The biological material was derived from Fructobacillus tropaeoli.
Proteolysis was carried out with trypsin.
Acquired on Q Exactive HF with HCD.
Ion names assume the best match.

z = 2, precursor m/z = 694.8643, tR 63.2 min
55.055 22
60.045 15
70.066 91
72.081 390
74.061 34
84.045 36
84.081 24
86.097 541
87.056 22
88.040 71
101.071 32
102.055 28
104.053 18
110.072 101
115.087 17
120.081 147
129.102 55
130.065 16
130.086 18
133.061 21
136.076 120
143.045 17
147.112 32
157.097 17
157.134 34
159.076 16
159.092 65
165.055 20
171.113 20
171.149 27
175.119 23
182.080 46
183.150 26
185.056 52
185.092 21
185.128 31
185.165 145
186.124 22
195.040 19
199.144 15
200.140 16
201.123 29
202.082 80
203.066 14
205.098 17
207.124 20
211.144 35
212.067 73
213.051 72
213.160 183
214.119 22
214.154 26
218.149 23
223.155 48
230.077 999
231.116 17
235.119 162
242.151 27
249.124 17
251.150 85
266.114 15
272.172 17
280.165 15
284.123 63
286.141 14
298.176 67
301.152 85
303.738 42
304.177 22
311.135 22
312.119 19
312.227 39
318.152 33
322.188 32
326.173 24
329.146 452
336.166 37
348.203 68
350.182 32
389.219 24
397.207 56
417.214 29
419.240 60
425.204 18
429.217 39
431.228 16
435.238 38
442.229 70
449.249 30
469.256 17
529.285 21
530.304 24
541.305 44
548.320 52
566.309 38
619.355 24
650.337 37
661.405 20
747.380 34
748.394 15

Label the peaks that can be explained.
y1+ +Y	182.08
y5+	650.34
y6+ +P	747.38
b2+ +DN	230.08
b3+ +V	329.15
b4+ +L	442.23
b5+ +V	541.31
b2-H2O+	212.07
b2-NH3+	213.05
b3-H2O+	311.14
b3-NH3+	312.12
b4-NH3+	425.20
a1+	88.04
a2+	202.08
a3+	301.15
internal-IA-CO	157.13
internal-IA	185.13
internal-VL-CO	185.17
internal-NV-CO	186.12
internal-VT	201.12
internal-PH-CO	207.12
internal-VL	213.16
internal-NV	214.12
internal-HI-CO	223.16
internal-PH	235.12
internal-HI	251.15
internal-VTP-H2O	280.17
internal-VTP	298.18
internal-VLV	312.23
internal-HIA	322.19
internal-TPH	336.17
internal-PHI	348.20
internal-PHIA	419.24
internal-VTPH	435.24
internal-TPHI	449.25
internal-HIAF	469.26
internal-PHIAF	566.31
imm. P	70.07
imm. V	72.08
imm. T	74.06
imm. L/I	86.10
imm. N	87.06
imm. H	110.07
imm. F	120.08
imm. Y	136.08

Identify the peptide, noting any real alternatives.
1. DNVLVTPHIAFY 90%

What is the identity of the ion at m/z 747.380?
That peak, m/z 747.380, is y6+: the last 6 residues (PHIAFY), charge 1+.

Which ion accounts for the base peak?
It is b2+ at m/z 230.077: the first 2 residues (DN), charge 1+.